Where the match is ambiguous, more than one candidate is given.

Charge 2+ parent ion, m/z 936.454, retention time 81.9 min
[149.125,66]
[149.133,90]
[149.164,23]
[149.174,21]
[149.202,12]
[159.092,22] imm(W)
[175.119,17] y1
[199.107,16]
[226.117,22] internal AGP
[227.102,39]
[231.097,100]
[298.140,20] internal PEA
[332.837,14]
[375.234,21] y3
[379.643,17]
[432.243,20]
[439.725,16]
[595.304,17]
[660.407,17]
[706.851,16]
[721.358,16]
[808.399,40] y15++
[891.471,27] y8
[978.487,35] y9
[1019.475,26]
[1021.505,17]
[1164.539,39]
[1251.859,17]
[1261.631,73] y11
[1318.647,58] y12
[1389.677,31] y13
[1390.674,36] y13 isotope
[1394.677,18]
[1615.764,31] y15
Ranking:
#1 AGQPEAGPWSC(cam)SGVILSR [fairly high]
Share of listed intensity explained: 41%
Backbone bonds with an ion: 8 of 17
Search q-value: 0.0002
Protein: Peroxisomal leader peptide-processing protease (TYSND1, Q2T9J0)
Order not shown by the fragments: A1-Q3, P4-E5, P8-W9, C11-I15, L16-S17

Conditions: Organism: Homo sapiens. Enzyme used for proteolysis: trypsin. Spectrometer: Orbitrap Fusion Lumos.